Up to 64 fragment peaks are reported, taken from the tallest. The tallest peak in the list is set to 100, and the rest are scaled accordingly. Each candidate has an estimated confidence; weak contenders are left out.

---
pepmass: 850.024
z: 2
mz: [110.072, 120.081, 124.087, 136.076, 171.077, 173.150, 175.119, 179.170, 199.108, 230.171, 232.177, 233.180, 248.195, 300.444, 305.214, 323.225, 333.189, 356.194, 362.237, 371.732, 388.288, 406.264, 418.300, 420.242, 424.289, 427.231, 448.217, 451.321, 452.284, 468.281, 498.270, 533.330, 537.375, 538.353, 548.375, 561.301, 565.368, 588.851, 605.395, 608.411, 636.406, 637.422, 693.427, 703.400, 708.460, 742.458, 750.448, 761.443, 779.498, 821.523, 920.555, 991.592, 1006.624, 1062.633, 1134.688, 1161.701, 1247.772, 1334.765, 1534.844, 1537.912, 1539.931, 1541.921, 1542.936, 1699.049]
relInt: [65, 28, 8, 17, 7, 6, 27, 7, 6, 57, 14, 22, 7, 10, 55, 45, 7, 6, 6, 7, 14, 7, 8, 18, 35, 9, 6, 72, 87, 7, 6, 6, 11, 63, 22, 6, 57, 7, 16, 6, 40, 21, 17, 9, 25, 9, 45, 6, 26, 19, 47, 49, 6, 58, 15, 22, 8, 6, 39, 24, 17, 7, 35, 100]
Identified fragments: 120.081 immonium F | 305.214 cleaved tag | 424.289 a1 | 451.321 y1 | 452.284 b1 | 537.375 a2 | 538.353 y2 | 565.368 b2 | 608.411 a3 | 636.406 b3 | 637.422 y3 | 693.427 b4 | 708.460 y4 | 750.448 b5 | 779.498 y5 | 920.555 b7 | 991.592 b8 | 1006.624 y8 | 1062.633 b9 | 1134.688 y10 | 1161.701 b10 | 1247.772 y11 | 1699.049 p
First choice: [TMTpro]-FLAGGVAAAVSK[TMTpro], confident
Calculated mass: 1698.0325 Da
Explained intensity: 59%
Backbone bonds with an ion: 10 of 11
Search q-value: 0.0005
Source protein: ADP/ATP translocase 1 (SLC25A4, P12235)
Precursor neutral mass: 1698.033 Da
Cleavage: one end was not made by the enzyme
Order not shown by the fragments: V6-A7

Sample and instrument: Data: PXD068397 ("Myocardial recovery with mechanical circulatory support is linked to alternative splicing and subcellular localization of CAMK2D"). The sample under study is from Homo sapiens. Proteolytic enzyme: trypsin. Spectra from Q Exactive HF-X. Note that fragments of known charge are reported as if singly charged.